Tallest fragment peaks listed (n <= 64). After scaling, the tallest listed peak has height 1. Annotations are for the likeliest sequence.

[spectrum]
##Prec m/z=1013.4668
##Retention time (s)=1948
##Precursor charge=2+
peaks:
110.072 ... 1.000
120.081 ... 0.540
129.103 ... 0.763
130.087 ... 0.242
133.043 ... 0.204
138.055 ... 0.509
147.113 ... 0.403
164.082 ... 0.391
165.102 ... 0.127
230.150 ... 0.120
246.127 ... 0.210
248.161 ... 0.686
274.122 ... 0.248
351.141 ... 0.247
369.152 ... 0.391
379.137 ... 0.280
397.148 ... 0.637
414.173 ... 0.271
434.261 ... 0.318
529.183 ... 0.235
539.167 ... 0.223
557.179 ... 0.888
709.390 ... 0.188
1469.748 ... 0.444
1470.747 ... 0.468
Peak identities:
- Imm-H, 110.072
- Imm-F, 120.081
- y1-H2O, 129.103
- y1-NH3, 130.087
- Imm-C(cam), 133.043
- y1, 147.113
- y2-H2O, 230.150
- int(C[Carbamidomethyl]L-CO), 246.127
- y2, 248.161
- int(C[Carbamidomethyl]L), 274.122
- a4, 369.152
- b4-H2O, 379.137
- b4, 397.148
- y4, 434.261
- a5, 529.183
- b5-H2O, 539.167
- b5, 557.179
- y6, 709.390
- y12, 1469.748
- y12 13C, 1470.747
Ranked matches:
- N[Deamidated]GSHC[Carbamidomethyl]PDKFC[Carbamidomethyl]LFQSVTK - 90%
PTMs: deamidation on N1, carbamidomethylation on C5 and carbamidomethylation on C10; Monoisotopic mass: 2024.9084 Da; Error: +5.2 ppm; Matched intensity: 85%; Protein: Transferrin (O97971); Position in protein: 6-22; Organism: Equus caballus; Order taken from the database: N1-H4, P6-L11, F12-Q13, S14-V15

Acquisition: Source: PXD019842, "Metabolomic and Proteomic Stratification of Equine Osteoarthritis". Sample source (organism): Equus caballus. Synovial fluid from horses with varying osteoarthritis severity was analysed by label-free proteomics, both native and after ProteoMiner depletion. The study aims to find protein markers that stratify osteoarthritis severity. Conditions of this sample: material: synovial fluid; extract: native (no depletion). Proteins were proteolysed with trypsin. Which instrument? Q Exactive.